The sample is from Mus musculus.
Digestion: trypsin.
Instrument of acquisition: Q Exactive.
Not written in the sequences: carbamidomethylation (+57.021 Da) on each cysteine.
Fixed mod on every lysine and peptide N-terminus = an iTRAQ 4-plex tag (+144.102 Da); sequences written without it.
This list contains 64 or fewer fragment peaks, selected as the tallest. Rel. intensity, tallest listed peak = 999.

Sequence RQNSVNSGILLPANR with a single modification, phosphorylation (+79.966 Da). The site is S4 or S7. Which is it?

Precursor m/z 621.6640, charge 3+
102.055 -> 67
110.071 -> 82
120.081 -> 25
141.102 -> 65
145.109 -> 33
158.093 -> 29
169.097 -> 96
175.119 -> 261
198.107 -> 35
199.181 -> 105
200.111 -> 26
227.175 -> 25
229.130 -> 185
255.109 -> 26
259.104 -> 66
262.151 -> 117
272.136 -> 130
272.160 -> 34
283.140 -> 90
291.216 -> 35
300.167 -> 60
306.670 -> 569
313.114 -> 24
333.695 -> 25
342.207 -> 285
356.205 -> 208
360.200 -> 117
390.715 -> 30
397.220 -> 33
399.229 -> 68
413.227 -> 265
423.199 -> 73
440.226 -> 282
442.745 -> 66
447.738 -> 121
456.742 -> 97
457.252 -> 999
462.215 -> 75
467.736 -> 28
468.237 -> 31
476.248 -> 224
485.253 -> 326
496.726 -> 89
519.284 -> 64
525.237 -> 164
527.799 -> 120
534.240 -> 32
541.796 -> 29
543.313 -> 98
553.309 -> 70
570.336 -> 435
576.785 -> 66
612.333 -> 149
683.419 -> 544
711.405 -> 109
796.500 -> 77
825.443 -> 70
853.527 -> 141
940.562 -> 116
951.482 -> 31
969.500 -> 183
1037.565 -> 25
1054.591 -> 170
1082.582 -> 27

For y10(2+) at 527.799, y9 at 940.562 and y10 at 1054.591, S4 gives a match and placement on S7 gives none. Position of the modification: S4. Written out: RQNS[+79.9663]VNSGILLPANR.

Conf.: 99%
Ion assignments: 457.252 = y4; 306.670 = b4-H3PO4(2+); 683.419 = y6; 570.336 = y5; 485.253 = b8-H3PO4(2+); 440.226 = y4-NH3; 413.227 = b6-H3PO4(2+); 175.119 = y1; 356.205 = b5-H3PO4(2+); 229.130 = y4(2+); 969.500 = b8-H3PO4; 1054.591 = y10; 525.237 = b8-H2O(2+); 612.333 = b4-H3PO4; 853.527 = y8; 272.136 = y2-NH3; 527.799 = y10(2+); 360.200 = y3; 940.562 = y9; 711.405 = b5-H3PO4; 199.181 = int. IL-CO; 543.313 = b3; 456.742 = b7-H3PO4(2+); 169.097 = int. PA; 283.140 = int. PAN; 496.726 = b7-H2O(2+); 796.500 = y7; 462.215 = b6(2+); 553.309 = y5-NH3; 825.443 = b6-H3PO4; 259.104 = int. NSG; 141.102 = int. PA-CO; 272.160 = b3(2+); 145.109 = whole tag; 534.240 = b8(2+); 158.093 = y1-NH3; 541.796 = b9-H3PO4(2+); 1082.582 = b9-H3PO4; 227.175 = int. IL; 1037.565 = y10-NH3